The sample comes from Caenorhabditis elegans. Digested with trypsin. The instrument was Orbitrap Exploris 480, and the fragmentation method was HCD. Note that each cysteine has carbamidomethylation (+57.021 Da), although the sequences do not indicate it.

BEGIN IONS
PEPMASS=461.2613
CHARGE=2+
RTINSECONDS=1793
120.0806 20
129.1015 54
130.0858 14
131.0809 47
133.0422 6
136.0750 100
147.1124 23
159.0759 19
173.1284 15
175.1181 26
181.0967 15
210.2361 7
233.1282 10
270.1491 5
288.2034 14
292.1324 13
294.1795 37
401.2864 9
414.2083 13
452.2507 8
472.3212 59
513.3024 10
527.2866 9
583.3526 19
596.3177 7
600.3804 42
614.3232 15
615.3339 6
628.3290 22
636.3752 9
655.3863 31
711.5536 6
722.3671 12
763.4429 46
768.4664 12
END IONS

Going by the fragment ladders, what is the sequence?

Given a precursor m/z of 461.2613 and a charge of 2+, the neutral mass equals 920.508 Da.

The y series goes from the C-terminus, and its starting value is water plus a proton (19.018):
y1 175.1181: +156.1003 = R
y2 288.2034: +113.0853 = L/I
y3 401.2864: +113.0830 = L/I
y4 472.3212: +71.0348 = A
y5 600.3804: +128.0592 = Q
y6 763.4429: +163.0625 = Y
Step from the last y ion to MH+: 158.07 = a gap (could be A + S, or G + T, in either order)

Reading, N- to C-terminus: [158.07 Da]YQALLR (unresolved stretches are given as masses). Leu and Ile weigh the same, so both are written L.

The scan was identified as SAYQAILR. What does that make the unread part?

158.07 = SA (calculated 158.069)
Calculated mass 920.508 Da; observed 920.508 Da.

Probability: 99%
Identified fragments: a2 = 131.08; imm(Y) = 136.08; b2 = 159.08; y1 = 175.12; y2 = 288.20; y3 = 401.29; parent-H2O^2 = 452.25; y4 = 472.32; y5-NH3 = 583.35; y5 = 600.38; y6 = 763.44